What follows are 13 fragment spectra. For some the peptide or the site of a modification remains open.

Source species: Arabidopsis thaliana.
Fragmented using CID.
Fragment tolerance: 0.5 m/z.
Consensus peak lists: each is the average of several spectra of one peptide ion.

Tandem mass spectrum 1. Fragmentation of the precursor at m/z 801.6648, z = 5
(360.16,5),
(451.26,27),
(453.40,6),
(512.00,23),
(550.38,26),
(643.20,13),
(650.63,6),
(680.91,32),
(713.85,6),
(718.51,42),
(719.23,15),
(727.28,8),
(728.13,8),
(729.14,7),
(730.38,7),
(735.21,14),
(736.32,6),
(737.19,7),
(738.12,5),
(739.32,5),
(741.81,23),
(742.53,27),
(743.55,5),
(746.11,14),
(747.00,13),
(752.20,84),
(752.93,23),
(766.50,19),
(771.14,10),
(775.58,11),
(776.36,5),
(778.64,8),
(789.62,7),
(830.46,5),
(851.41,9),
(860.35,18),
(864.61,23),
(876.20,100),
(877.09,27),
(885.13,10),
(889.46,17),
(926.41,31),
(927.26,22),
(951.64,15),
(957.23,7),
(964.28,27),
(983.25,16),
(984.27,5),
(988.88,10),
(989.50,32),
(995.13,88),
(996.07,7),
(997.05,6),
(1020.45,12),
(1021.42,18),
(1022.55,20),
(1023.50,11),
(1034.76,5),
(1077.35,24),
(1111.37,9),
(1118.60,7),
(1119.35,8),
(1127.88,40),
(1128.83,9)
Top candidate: (itraq8)-VFK(itraq8)PDGVILFSDILTPLSGM(ox)NIPFDIVK(itraq8)
Conf.: 90%
Intensity explained: 32%; Source protein: Uroporphyrinogen decarboxylase 2, chloroplastic (HEME2, O22886)
Fragment matches: 451.26 (y1); 550.38 (y2); 778.64 (y4); 1022.55 (y6); 512.00 (y6(2+)); 771.14 (y11(2+)); 876.20 (y13(2+)); 926.41 (y14(2+)); 983.25 (y15(2+)); 789.62 (b9(2+)); 964.28 (b12(2+)); 1077.35 (b14(2+)); 1127.88 (b15(2+)); 1023.50 (y6 13C)

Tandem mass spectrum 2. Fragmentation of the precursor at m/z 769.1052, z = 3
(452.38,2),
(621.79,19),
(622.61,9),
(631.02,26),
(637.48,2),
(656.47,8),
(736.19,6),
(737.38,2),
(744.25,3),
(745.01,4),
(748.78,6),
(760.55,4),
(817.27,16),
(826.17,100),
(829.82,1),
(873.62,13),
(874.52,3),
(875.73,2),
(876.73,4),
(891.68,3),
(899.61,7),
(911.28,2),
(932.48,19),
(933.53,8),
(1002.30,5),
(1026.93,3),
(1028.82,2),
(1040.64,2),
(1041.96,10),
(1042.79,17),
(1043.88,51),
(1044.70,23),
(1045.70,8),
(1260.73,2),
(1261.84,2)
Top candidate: (itraq8)-TGALLLDGNTLNYFGK(itraq8)
Conf.: 90%
Intensity explained: 56%; Source protein: Chlorophyll a-b binding protein CP26, chloroplastic (LHCB5, Q9XF89)
Fragment matches: 932.48 (y5); 760.55 (b5); 873.62 (b6); 826.17 (b13(2+)); 899.61 (b14(2+)); 637.48 (y3-H2O); 817.27 (b13-H2O(2+)); 621.79 (b10-H2O(2+) or y8-H2O(2+)); 631.02 (y8(2+) or b10(2+)); 874.52 (b6 13C); 933.53 (y5 13C)

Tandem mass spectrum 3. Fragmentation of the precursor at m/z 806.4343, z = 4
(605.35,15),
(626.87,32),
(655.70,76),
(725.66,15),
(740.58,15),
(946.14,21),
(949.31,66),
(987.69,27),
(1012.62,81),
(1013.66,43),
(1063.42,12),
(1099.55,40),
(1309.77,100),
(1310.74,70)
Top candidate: (itraq8)-NIGLGLDQHVPGHGTIPLSPYFFWPR
Conf.: 60%
Runners-up: other 40%
Fragment matches: 605.35 (y4); 1012.62 (y7); 1099.55 (y8); 1309.77 (y10); 655.70 (y10(2+)); 987.69 (b7); 626.87 (b9(2+)); 1013.66 (y7 13C); 1310.74 (y10 13C)

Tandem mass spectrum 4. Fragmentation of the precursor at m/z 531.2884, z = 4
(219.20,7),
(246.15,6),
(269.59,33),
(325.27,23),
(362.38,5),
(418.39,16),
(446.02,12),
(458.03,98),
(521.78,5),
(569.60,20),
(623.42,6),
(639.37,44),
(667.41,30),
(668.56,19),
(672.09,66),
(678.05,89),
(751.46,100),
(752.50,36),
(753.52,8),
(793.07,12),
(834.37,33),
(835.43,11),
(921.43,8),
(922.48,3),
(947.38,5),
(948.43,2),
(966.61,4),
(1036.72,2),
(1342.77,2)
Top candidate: (itraq8)-WFLPYDDTLESK(itraq8)
Conf.: 90%
Intensity explained: 44%; Source protein: Myrosinase 2 (TGG2, Q9C5C2)
Fragment matches: 269.59 (y2(2+)); 667.41 (y3); 246.15 (b1(2+)); 751.46 (b3); 1342.77 (b8); 672.09 (b8(2+)); 793.07 (b10(2+)); 325.27 (y3-H2O(2+)); 752.50 (b3 13C)

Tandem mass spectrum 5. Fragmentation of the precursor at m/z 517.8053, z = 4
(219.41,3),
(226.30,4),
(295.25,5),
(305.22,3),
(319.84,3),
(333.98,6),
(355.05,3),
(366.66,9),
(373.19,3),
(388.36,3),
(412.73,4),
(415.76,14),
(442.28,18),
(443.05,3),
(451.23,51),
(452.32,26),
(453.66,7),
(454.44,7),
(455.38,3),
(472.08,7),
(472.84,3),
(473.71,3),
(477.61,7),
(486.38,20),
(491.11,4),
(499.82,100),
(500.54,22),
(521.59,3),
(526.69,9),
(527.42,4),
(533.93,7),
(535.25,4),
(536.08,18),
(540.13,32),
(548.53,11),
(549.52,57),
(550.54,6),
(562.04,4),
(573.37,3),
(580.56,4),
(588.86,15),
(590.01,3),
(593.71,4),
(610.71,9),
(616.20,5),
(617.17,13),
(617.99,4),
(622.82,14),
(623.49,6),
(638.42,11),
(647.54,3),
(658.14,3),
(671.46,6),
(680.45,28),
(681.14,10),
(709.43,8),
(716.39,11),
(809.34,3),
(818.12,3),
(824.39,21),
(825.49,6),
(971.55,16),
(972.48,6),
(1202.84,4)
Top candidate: (itraq8)-FWADFVDK(itraq8)K(itraq8)
Conf.: 99%
Intensity explained: 59%; Source protein: Glutathione S-transferase U20 (GSTU20, Q8L7C9)
Fragment matches: 451.23 (y1); 226.30 (y1(2+)); 442.28 (y2(2+)); 499.82 (y3(2+)); 549.52 (y4(2+)); 366.66 (y4(3+)); 622.82 (y5(2+)); 415.76 (y5(3+)); 680.45 (y6(2+)); 716.39 (y7(2+)); 638.42 (b2); 709.43 (b3); 824.39 (b4); 412.73 (b4(2+)); 971.55 (b5); 486.38 (b5(2+)); 536.08 (b6(2+)); 671.46 (y6-H2O(2+)); 825.49 (b4 13C); 972.48 (b5 13C)

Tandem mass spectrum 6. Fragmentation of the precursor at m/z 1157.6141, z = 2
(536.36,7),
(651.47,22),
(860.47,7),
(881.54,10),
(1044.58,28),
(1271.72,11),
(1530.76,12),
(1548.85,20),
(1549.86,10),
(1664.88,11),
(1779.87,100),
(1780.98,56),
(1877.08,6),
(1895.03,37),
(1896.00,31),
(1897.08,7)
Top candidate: (itraq8)-DN(deam)GMHALIIYDDLSK(itraq8)
Conf.: 99%
Intensity explained: 90%; Source protein: ATP synthase subunit alpha, mitochondrial (ATPA, P92549)
Fragment matches: 651.47 (y3); 881.54 (y5); 1779.87 (y13); 1895.03 (y14); 860.47 (b5); 1548.85 (b11); 1877.08 (y14-H2O); 1530.76 (b11-H2O); 1044.58 (y6 or b7); 1549.86 (b11 13C); 1780.98 (y13 13C); 1896.00 (y14 13C)

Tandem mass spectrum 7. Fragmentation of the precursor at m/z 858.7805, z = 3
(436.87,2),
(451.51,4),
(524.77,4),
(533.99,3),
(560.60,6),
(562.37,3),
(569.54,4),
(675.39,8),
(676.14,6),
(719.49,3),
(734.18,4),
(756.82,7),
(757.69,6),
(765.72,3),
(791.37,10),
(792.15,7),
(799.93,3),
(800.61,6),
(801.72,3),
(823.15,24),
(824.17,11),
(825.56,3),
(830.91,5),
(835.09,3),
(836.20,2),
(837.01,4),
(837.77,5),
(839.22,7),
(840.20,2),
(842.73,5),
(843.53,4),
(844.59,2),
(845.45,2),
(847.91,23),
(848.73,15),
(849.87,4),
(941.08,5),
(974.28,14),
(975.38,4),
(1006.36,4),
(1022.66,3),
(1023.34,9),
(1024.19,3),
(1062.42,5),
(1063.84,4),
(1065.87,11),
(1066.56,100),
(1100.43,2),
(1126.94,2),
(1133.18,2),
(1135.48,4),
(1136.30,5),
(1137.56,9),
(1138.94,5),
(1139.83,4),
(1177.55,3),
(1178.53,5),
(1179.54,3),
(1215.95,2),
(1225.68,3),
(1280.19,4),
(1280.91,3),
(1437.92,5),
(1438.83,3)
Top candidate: (itraq8)-VYC(cam)THTAPDYSLPWQK(itraq8)
Conf.: 90%
Intensity explained: 39%; Source protein: Protease Do-like 2, chloroplastic (DEGP2, O82261)
Fragment matches: 1225.68 (y7); 1437.92 (y9); 719.49 (y9(2+)); 1066.56 (b6); 1137.56 (b7); 675.39 (b9(2+)); 756.82 (b10(2+)); 562.37 (y2-NH3); 791.37 (b11-H2O(2+)); 847.91 (b12-H2O(2+)); 1438.83 (y9 13C)

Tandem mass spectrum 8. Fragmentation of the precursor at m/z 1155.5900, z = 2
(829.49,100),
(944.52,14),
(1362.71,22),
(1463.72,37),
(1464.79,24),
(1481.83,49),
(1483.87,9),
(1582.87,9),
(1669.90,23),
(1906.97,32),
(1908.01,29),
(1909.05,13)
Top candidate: (itraq8)-VSTAIATDTTTDTSPPSQGR
Conf.: 90%
Intensity explained: 94%; Source protein: Glucan endo-1,3-beta-glucosidase, acidic isoform (BG2, P33157)
Fragment matches: 829.49 (y8); 944.52 (y9); 1362.71 (y13); 1463.72 (y14); 1906.97 (y19); 1481.83 (b12); 1582.87 (b13); 1669.90 (b14); 1464.79 (y14 13C); 1908.01 (y19 13C)

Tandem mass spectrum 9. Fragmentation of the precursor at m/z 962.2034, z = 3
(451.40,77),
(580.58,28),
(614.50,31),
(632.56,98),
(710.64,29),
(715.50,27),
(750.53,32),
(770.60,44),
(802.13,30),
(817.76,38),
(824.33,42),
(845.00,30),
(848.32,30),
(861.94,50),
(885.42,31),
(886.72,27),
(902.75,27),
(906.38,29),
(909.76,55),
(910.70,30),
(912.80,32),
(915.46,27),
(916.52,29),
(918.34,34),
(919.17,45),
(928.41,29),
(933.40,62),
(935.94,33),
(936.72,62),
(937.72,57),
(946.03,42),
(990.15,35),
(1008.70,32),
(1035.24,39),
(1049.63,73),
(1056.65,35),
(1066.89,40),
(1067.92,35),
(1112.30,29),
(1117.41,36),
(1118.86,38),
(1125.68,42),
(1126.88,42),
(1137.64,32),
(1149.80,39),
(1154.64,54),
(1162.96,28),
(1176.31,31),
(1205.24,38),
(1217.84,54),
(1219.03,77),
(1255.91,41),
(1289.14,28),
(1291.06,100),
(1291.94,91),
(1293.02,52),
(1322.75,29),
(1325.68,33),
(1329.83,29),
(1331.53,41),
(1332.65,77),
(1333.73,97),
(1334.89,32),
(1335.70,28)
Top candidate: (itraq8)-LTIPDYPFAN(deam)DGLILWDAIK(itraq8)
Conf.: 99%
Intensity explained: 26%; Source protein: Lipoxygenase 2, chloroplastic (LOX2, P38418)
Fragment matches: 451.40 (y1); 750.53 (y4); 936.72 (y5); 1049.63 (y6); 1162.96 (y7); 1332.65 (y9); 817.76 (y12(2+)); 632.56 (b3); 1322.75 (b9); 861.94 (b13(2+)); 1125.68 (b17(2+)); 1217.84 (b19(2+)); 715.50 (y10-H2O(2+)); 710.64 (b10-H2O(2+))

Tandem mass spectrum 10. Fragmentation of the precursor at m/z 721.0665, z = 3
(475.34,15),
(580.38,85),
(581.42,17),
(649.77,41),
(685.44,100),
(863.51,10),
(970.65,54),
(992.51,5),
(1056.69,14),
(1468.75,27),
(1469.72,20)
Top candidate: (itraq8)-DDSYLSALEAVLEK(itraq8)
Conf.: 90%
Intensity explained: 82%; Source protein: Bifunctional aspartokinase/homoserine dehydrogenase 2, chloroplastic (AKHSDH2, O81852)
Fragment matches: 580.38 (y2); 863.51 (y5); 992.51 (y6); 1056.69 (b7); 649.77 (b9(2+)); 685.44 (b10(2+)); 1468.75 (b11); 581.42 (y2 13C); 1469.72 (b11 13C)

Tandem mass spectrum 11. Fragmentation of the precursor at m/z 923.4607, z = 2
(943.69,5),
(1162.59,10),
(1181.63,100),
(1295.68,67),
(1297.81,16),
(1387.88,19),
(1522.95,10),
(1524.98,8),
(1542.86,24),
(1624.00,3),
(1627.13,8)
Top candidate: (itraq8)-FVN(deam)SGTEAC(cam)MGVLR
Conf.: 60%
Runners-up: other 40%
Fragment matches: 1295.68 (y12); 1162.59 (y11-H2O)

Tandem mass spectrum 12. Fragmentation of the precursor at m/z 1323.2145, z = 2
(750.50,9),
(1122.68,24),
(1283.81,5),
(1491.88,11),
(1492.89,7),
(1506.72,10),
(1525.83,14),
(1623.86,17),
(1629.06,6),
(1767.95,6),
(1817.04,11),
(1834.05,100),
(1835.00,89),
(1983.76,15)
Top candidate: (itraq8)-C(cam)TVFPLVQNQQFEEVAK(itraq8)
Conf.: 90%
Intensity explained: 78%; Source protein: Glycine--tRNA ligase, mitochondrial 1 (At1g29880, O23627)
Fragment matches: 750.50 (y4); 1623.86 (y11); 1834.05 (y13); 1491.88 (b10); 1506.72 (y10-H2O); 1817.04 (y13-NH3); 1492.89 (b10 13C); 1835.00 (y13 13C)

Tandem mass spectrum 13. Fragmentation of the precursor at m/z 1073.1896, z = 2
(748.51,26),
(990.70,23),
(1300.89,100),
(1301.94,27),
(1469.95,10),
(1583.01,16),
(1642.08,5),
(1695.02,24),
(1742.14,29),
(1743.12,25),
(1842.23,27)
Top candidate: (itraq8)-VTELVPLVAEILIK(itraq8)
Conf.: 60%
Runners-up: other 40%
Fragment matches: 990.70 (y6); 1742.14 (y13); 1695.02 (b13); 1743.12 (y13 13C)